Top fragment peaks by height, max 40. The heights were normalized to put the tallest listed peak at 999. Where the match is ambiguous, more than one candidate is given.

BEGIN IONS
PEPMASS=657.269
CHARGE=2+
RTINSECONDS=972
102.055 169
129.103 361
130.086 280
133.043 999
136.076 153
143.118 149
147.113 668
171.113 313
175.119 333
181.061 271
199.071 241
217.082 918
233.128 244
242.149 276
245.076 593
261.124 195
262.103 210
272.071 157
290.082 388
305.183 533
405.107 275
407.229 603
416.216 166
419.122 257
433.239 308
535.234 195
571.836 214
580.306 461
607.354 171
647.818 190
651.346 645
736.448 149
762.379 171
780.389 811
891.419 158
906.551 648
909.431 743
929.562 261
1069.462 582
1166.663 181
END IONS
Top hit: DEC[Carbamidomethyl]EEAFQGTK (confidence 99%)
Modified residues: carbamidomethylation on C3
Molecular formula: C53H80N14O23S
Calculated mass: 1312.5241 Da
Share of listed intensity explained: 67%
Bond coverage: 8 of 10
From protein: Proteasome activator complex subunit 3 (PSME3, P61289)
Position in protein: 90-100
Precursor neutral mass: 1312.523 Da
Peak labels:
133.043: immonium C(cam)
217.082: a2
780.389: y7
909.431: y8
147.113: y1
651.346: y6
245.076: b2
1069.462: y9
305.183: y3
580.306: y5
290.082: EC[Carbamidomethyl] internal
129.103: y1-H2O
433.239: y4
130.086: y1-NH3
405.107: b3
419.122: EC[Carbamidomethyl]E internal
535.234: y9^2+
762.379: y7-H2O
102.055: immonium E
416.216: y4-NH3
891.419: y8-H2O
272.071: EC[Carbamidomethyl]-H2O internal

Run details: The origin of the sample is Homo sapiens. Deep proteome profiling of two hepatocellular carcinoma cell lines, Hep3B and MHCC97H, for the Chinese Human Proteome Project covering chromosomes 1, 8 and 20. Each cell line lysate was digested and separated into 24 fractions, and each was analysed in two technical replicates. Sample conditions: run type: fraction series; strain: Hep3B; material: cells; health: hepatocellular carcinoma; method: Q Exactive, data-dependent LC-MS/MS; fraction: fraction 4. Fragmentation | HCD.